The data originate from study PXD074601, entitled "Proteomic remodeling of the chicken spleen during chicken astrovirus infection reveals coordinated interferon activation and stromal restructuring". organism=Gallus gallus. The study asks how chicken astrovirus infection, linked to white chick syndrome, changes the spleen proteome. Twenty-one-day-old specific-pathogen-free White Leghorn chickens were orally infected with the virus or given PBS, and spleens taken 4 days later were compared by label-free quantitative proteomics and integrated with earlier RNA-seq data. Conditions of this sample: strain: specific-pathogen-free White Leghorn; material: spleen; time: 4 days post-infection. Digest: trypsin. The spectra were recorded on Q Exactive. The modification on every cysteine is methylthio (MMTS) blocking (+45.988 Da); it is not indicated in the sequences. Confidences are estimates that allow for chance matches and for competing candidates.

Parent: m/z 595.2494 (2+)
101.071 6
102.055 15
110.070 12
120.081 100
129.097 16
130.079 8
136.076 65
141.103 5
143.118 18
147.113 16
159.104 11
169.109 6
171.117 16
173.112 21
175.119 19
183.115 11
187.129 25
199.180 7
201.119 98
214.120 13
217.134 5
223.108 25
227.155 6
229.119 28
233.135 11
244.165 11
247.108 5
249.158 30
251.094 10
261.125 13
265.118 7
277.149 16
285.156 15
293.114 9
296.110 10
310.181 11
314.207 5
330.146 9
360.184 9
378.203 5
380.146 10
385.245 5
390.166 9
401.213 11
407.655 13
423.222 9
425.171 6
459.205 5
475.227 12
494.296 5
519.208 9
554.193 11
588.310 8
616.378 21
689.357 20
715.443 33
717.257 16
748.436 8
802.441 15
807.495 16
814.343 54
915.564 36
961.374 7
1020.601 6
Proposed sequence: DLFPYEECK (confidence 99%)
Mods: only the fixed ones | Formula: C53H76N10O17S2 | Theoretical neutral mass: 1188.4831 Da | Precursor mass error: +0.9 ppm | Share of listed intensity explained: 28% | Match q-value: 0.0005 | From protein: Heparin binding growth factor (HDGF, A0A8V1AE27) | Protein positions: 170-178 | Protein's organism: Gallus gallus | Precursor neutral mass: 1188.484 Da
Fragment assignments: 102.055 imm. E; 120.081 imm. F; 136.076 imm. Y; 147.113 y_1; 229.119 b_2; 296.110 y_2; 390.166 internal-PYE; 407.655 y_6++; 519.208 internal-PYEE; 554.193 y_4; 717.257 y_5; 961.374 y_7